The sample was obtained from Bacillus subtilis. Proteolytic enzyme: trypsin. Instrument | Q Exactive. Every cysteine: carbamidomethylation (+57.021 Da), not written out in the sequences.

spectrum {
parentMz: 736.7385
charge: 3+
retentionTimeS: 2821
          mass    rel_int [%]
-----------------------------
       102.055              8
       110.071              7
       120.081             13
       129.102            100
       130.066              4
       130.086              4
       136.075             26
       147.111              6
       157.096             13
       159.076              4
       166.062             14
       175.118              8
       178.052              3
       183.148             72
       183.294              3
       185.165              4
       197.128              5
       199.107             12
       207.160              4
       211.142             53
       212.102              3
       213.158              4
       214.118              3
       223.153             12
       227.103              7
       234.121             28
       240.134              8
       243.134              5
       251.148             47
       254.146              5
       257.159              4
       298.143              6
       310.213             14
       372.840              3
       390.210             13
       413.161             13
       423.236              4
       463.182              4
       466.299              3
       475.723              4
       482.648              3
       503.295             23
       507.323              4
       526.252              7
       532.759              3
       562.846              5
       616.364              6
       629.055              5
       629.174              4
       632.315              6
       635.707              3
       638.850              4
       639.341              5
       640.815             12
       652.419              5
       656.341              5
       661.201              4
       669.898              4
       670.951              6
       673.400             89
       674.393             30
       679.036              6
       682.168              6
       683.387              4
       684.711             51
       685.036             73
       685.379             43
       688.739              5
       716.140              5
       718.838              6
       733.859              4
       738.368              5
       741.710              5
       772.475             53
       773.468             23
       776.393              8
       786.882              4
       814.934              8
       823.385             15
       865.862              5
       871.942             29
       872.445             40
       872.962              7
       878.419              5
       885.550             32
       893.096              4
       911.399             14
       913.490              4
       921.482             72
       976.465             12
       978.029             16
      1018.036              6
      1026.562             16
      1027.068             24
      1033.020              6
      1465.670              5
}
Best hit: GVPIVNNEEDQKLVGIITNR, 99%
Mods: none | Elemental formula: C95H162N28O32 | Precursor error: +1.2 ppm | Explained intensity: 45% | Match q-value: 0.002 | Organism: Bacillus subtilis | Observed mass: 2207.194 Da | Specificity: one end was not made by the enzyme | Order not fixed by the main ion series: G1-V2, N7-Q11, G15-I16, T18-N19
Annotation:
mz,ion
102.055,imm. E
129.102,a2
157.096,b2
175.118,y1
254.146,b3
310.213,int(VPI)
390.210,y3
466.299,b5
503.295,y4
507.323,y9(2+)
562.846,y10-NH3(2+)
673.400,y6
684.711,y18(3+)
772.475,y7
814.934,y14(2+)
871.942,y15(2+)
872.445,y15(2+)+i
885.550,y8
921.482,y16(2+)
978.029,y17(2+)
1018.036,y18-NH3(2+)
1026.562,y18(2+)
1027.068,y18(2+)+i